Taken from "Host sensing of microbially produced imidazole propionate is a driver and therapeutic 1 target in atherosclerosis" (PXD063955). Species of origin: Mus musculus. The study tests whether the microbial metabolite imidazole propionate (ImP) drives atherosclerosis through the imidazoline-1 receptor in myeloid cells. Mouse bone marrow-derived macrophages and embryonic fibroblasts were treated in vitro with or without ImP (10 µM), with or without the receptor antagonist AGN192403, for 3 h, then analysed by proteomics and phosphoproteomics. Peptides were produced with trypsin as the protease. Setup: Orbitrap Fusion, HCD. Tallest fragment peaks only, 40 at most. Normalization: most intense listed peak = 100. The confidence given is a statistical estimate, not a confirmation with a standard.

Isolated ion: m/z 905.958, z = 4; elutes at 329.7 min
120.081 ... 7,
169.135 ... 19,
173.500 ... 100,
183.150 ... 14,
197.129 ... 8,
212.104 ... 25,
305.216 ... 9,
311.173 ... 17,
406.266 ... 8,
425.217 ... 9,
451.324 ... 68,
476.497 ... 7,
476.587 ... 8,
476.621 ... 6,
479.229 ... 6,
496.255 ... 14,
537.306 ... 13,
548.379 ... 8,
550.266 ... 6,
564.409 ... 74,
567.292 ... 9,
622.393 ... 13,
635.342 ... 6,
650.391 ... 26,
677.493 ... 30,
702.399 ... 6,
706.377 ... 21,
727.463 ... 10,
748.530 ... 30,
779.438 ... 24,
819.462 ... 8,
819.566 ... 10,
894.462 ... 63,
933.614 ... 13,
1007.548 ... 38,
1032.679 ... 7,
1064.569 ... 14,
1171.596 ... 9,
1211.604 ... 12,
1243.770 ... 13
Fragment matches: {"y(1) +K(tmtpro)": 451.32, "y(2) +L": 564.41, "y(3) +I": 677.49, "y(4) +A": 748.53, "y(5) +A": 819.57, "y(6) +N": 933.61, "y(7) +V": 1032.68, "y(9) +PN": 1243.77, "y(9)^2+": 622.39, "y(11)^2+ +PL": 727.46, "b(1) +(tmtpro)-T": 406.27, "b(2) +M": 537.31, "b(3) +L": 650.39, "b(4) +E": 779.44, "b(5) +D": 894.46, "b(6) +L": 1007.55, "b(7) +G": 1064.57, "b(8) +M(ox)": 1211.60, "internal PV-CO": 169.14, "internal PV": 197.13, "internal PN": 212.10, "internal PNV": 311.17, "internal PNVN": 425.22, "internal PNVNA": 496.26, "internal PNVNAA": 567.29, "tag ion": 305.22}
Peptide matches:
* (tmtpro)-TMLEDLGM(ox)DNEGDDDPVPLPNVNAAILK(tmtpro), probability 90%
PTMs: a TMTpro tag on the N-terminus, oxidation on M8 and a TMTpro tag on K28
Chemical formula: C143[13C]14H256N34[15N]4O54S2
Theoretical neutral mass: 3619.8247 Da
Explained intensity: 73%
Backbone bonds with an ion: 17 of 27
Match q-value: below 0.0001
Protein match: S-phase kinase-associated protein 1 (Skp1, Q3TL58)
Protein positions: 29-56